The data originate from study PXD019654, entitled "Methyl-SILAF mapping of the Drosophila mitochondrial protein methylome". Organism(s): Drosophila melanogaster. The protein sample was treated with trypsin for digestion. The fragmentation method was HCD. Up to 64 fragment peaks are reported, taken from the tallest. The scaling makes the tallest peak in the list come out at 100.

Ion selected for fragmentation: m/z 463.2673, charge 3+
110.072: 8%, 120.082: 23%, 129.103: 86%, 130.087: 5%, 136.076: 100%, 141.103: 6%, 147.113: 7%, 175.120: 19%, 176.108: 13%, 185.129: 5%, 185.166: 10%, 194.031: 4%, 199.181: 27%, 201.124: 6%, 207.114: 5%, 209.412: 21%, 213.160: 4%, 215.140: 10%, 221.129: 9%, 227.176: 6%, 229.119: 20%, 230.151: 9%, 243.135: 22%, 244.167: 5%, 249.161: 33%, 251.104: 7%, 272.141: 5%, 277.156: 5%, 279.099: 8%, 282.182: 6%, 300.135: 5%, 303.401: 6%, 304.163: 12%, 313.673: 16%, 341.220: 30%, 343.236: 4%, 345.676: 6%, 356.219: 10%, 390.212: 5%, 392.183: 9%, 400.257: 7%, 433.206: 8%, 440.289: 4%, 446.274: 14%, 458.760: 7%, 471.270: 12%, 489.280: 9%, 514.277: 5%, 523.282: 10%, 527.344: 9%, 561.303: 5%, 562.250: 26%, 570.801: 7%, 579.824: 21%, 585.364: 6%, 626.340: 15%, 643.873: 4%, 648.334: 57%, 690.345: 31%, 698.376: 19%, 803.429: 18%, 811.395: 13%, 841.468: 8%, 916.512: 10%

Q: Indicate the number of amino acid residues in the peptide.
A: Its length is 11 residues.

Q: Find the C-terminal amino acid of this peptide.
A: R, that is, arginine.

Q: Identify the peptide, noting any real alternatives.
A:
  TKIEIIKEEER - very strong, 99%

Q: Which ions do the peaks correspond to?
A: 690.345 is y5 | 562.250 is y4 | 579.824 is y9^2 | 175.120 is y1 | 803.429 is y6 | 304.163 is y2 | 523.282 is y8^2 | 916.512 is y7 | 356.219 is internal IEI | 230.151 is b2 | 433.206 is y3 | 458.760 is y7^2 | 345.676 is y5^2 | 585.364 is b5 | 514.277 is y8-H2O^2 | 643.873 is y10^2 | 343.236 is b3

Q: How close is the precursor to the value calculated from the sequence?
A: The expected m/z is 463.2646, making the error +5.9 ppm.

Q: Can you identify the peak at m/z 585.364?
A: m/z: 585.364 | Ion: b5 | Description: the first 5 residues (TKIEI), charge 1+